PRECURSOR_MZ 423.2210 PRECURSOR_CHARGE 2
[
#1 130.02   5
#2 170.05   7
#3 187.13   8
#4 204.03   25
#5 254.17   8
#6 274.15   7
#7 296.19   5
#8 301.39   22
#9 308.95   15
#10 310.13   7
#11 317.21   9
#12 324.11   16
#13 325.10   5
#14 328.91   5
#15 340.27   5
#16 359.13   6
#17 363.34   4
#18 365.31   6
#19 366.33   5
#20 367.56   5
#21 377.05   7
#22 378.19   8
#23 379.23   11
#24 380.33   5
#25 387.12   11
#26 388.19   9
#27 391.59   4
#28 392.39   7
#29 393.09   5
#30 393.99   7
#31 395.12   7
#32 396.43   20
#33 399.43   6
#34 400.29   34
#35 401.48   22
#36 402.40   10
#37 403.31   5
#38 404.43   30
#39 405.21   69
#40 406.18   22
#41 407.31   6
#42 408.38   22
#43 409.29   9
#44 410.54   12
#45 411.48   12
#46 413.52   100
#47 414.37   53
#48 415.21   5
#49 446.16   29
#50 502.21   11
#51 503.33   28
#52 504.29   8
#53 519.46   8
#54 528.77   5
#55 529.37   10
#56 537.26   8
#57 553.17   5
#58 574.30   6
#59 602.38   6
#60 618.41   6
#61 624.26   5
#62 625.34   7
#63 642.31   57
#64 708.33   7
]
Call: GTIQELGQ
Conf.: 0.95
Modifications: none; Elemental formula: C35H60N10O14; Error: -1.9 ppm; Share of listed intensity explained: 22%; Backbone bonds with an ion: 4 of 7; Protein match: DNA topoisomerase 2-beta (TOP2B, Q02880); Location: 918-925; Taxon: Homo sapiens; Precursor neutral mass: 844.427 Da
Peak labels: 642.31 -> b6, 400.29 -> b4, 446.16 -> y4, 204.03 -> y2, 529.37 -> b5, 317.21 -> y3, 254.17 -> b3-H2O, 187.13 -> y2-NH3, 625.34 -> b6-NH3, 574.30 -> y5, 624.26 -> b6-H2O, 130.02 -> y1-NH3

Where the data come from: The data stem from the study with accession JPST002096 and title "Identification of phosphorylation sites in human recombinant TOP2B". The origin of the sample is Homo sapiens. Recorded for this sample: strain: HEK293 (protein source); material: recombinant deubiquitinated TOP2B protein, gel band; treatment: none (ERK storage buffer); method: nano C18 LC-MS/MS, LTQ-Orbitrap Velos Pro, CID top-10. The proteins had been digested by trypsin. Note that fragmentation was by CID. MS2 resolution: low (0.5 m/z tolerance).